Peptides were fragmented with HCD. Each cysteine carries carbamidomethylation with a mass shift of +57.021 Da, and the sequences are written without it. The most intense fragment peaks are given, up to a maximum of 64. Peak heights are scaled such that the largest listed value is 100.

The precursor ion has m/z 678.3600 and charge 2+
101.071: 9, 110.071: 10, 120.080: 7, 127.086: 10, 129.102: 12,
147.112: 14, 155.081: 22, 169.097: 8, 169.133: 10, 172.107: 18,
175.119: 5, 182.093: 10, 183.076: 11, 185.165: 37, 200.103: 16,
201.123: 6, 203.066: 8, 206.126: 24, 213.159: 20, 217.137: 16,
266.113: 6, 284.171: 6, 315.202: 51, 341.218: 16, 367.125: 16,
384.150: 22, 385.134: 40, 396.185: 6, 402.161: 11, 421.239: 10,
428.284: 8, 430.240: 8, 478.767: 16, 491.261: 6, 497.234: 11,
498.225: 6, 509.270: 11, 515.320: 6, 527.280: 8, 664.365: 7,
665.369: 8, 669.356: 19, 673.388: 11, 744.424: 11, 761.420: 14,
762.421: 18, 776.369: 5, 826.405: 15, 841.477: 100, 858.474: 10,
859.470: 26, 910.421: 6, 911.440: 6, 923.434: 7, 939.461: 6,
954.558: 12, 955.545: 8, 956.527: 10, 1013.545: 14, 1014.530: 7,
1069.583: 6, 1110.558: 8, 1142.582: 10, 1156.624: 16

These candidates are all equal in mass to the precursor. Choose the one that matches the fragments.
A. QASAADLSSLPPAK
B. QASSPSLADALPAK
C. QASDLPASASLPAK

C fits best. Number of matched b and y ions: 5 for A, 6 for B and 13 for C.

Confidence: 99%
Ion assignments: a1 = 101.071 | y1-H2O = 129.102 | y1 = 147.112 | int PA = 169.097 | a2 = 172.107 | b2-H2O = 182.093 | b2-NH3 = 183.076 | b2 = 200.103 | y2-NH3 = 201.123 | int SD = 203.066 | y3 = 315.202 | b4-H2O = 384.150 | b4-NH3 = 385.134 | b4 = 402.161 | y9^2+ = 421.239 | y4 = 428.284 | b5-H2O = 497.234 | b5-NH3 = 498.225 | y5 = 515.320 | int PASASL = 527.280 | parent-H2O^2+ = 669.356 | y7 = 673.388 | y8 = 744.424 | y9 = 841.477 | b10-H2O = 910.421 | y10 = 954.558 | y11 = 1069.583 | y12 = 1156.624